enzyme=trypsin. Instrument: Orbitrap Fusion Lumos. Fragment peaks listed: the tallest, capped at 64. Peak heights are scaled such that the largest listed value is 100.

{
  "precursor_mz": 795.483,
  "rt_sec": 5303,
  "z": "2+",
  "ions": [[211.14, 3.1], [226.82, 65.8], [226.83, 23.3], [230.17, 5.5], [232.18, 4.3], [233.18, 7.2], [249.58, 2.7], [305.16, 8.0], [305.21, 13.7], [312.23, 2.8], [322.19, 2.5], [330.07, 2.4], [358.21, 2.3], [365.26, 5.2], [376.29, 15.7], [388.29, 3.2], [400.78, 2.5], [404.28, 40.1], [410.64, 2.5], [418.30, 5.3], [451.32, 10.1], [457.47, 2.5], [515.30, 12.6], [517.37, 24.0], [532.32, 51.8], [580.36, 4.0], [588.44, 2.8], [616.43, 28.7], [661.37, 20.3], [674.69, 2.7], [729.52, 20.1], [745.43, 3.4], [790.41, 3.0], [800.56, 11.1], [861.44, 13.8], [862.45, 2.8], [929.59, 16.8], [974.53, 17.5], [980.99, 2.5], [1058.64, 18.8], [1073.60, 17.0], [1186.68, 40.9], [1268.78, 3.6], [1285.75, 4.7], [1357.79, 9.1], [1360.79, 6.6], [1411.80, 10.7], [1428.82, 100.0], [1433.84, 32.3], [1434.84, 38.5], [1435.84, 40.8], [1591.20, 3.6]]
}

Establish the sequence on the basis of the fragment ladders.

From precursor m/z 795.483 and charge 2+, the neutral mass comes to 1588.951 Da.

From a start of water plus a proton (19.018), the y ions read from the C-terminal end:
y2 322.19: +303.17 = possibly F + R (order not shown)
y4 532.32: +210.13 = possibly L/I + P (order not shown)
y5 661.37: +129.05 = E
y6 790.41: +129.04 = E
y7 861.44: +71.03 = A
y8 974.53: +113.09 = L/I
y9 1073.60: +99.07 = V
y10 1186.68: +113.08 = L/I
Gap between the last y ion and the whole peptide (MH+): 403.28 = V with the terminal +304.21

b series, N-terminal residue first, counted from a proton (1.007):
b1 404.28: +403.27 = V with the terminal +304.21
b2 517.37: +113.09 = L/I
b3 616.43: +99.06 = V
b4 729.52: +113.09 = L/I
b5 800.56: +71.04 = A
b6 929.59: +129.03 = E
b7 1058.64: +129.05 = E
b9 1268.78: +210.14 = possibly L/I + P (order not shown)
Difference between MH+ less water and the last b ion: 303.17 = possibly F + R (order not shown)

What the steps support is (+304.21)-VLVLAEE(210.14 Da)(303.17 Da); they leave the rest open. Any L could be I.

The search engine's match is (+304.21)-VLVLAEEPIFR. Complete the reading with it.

PI weighs 210.137, for the gap of 210.14.
FR weighs 303.170, for the gap of 303.17.
Its calculated mass is 1588.951 Da, and the precursor gives 1588.951.

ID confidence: 99%
Peak identities: 322.19 = y2, 532.32 = y4, 661.37 = y5, 790.41 = y6, 861.44 = y7, 974.53 = y8, 1073.60 = y9, 1186.68 = y10, 404.28 = b1, 517.37 = b2, 616.43 = b3, 729.52 = b4, 800.56 = b5, 929.59 = b6, 1058.64 = b7, 1268.78 = b9, 305.16 = y2-NH3, 515.30 = y4-NH3, 376.29 = a1, 588.44 = a3, 211.14 = int(PI), 358.21 = int(PIF), 305.21 = cleaved tag